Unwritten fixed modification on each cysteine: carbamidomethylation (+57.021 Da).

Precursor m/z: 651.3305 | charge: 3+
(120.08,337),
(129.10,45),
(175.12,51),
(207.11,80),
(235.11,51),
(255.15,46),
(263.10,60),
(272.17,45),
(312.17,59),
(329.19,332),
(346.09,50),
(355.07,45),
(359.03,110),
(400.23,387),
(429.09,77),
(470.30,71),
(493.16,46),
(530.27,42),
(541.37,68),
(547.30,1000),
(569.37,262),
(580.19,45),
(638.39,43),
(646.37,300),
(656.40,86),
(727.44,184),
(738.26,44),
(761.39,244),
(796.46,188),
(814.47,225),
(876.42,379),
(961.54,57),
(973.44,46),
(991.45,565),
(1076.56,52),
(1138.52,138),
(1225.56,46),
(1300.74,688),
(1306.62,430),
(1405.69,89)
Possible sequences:
1. KVELVSASFDDDVFAGPR - 99%
Modifications: none; Chemical formula: C87H134N22O29; Theoretical neutral mass: 1950.9687 Da; Backbone bonds with an ion: 14 of 17; Protein's organism: Trichoplusia ni; Residues whose order the peaks leave open: K1-L4
Peak annotations: y5 = 547.30; y9 = 991.45; b12 = 1306.62; y4 = 400.23; y8 = 876.42; imm. F = 120.08; y3 = 329.19; y6 = 646.37; b5 = 569.37; y7 = 761.39; b8 = 814.47; b8-H2O = 796.46; b7 = 727.44; y10 = 1138.52; b13 = 1405.69; b6 = 656.40; int SF-CO = 207.11; b4 = 470.30; a5 = 541.37; int FD = 263.10; y3-NH3 = 312.17; b9 = 961.54; b10 = 1076.56; y1 = 175.12; int SF = 235.11; int DDD = 346.09; y9-H2O = 973.44; y11 = 1225.56; y2-NH3 = 255.15; int FDDD = 493.16; y2 = 272.17; b6-H2O = 638.39; y5-NH3 = 530.27

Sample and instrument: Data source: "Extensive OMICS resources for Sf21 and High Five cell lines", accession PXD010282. The study's record names Spodoptera frugiperda and Trichoplusia ni. Sample details: strain: High Five; material: cells; extract: tryptic peptides, high pH reversed-phase prefractionated; method: MaxQuant Andromeda peak list, HCD FTMS. The sample was digested using trypsin. These are deconvoluted peaks, so an ion of higher charge, the precursor included, can appear at its 1+ m/z.